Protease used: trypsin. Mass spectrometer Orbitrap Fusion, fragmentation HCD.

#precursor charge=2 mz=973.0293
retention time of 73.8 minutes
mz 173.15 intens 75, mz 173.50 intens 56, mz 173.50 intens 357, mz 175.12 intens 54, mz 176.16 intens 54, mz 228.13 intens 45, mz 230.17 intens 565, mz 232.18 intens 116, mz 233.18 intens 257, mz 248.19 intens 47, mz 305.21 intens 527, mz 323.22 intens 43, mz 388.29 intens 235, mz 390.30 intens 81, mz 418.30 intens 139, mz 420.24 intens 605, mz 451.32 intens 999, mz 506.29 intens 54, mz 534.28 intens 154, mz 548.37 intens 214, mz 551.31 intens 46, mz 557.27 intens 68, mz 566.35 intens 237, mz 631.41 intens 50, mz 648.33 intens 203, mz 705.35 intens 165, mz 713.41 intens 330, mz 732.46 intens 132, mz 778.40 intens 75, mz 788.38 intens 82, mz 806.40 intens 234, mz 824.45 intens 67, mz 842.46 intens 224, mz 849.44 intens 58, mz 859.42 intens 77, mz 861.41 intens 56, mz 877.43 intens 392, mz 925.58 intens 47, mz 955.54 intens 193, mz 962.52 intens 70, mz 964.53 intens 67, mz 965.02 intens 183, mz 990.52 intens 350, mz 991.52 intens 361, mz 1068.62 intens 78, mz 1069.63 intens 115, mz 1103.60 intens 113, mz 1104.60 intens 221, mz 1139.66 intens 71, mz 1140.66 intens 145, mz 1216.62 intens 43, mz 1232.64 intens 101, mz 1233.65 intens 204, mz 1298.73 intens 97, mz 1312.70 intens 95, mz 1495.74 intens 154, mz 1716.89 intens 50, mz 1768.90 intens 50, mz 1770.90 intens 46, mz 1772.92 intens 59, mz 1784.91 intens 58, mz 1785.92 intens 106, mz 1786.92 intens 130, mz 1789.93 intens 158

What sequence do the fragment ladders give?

For precursor m/z 973.0293 and charge 2+: neutral mass 1944.044 Da.

The y ions, taken from the C-terminus, build up from water plus a proton (19.018):
y1 451.32: +432.30 = K(+304.21)
y2 566.35: +115.03 = D
y3 713.41: +147.06 = F
y4 842.46: +129.05 = E
y5 955.54: +113.08 = L/I
y6 1068.62: +113.08 = L/I
y7 1139.66: +71.04 = A
From the end of the y ladder to the whole peptide (MH+): 805.39 = unidentified residues

The b series is read from the N-terminus and starts from a proton (1.007):
b1 420.24: +419.23 = D with the terminal +304.21
b2 534.28: +114.04 = N
b3 648.33: +114.05 = N
b4 705.35: +57.02 = G
b5 806.40: +101.05 = T
b6 877.43: +71.03 = A
b7 990.52: +113.09 = L/I
b8 1103.60: +113.08 = L/I
b9 1232.64: +129.04 = E
Subtracting water and the last b ion from MH+: 694.40 = unidentified residues

(tmtpro)-DNNGTALLEFDK(tmtpro) matches; calculated mass 1944.045 Da. Note that the steps do not separate L from I.

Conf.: secure
Identified fragments:
mz,ion
305.21,cleaved tag
420.24,b1
451.32,y1
506.29,a2
534.28,b2
566.35,y2
648.33,b3
705.35,b4
713.41,y3
778.40,a5
788.38,b5-H2O
806.40,b5
824.45,y4-H2O
842.46,y4
849.44,a6
859.42,b6-H2O
877.43,b6
955.54,y5
962.52,a7
990.52,b7
991.52,b7 M+1
1068.62,y6
1103.60,b8
1139.66,y7
1232.64,b9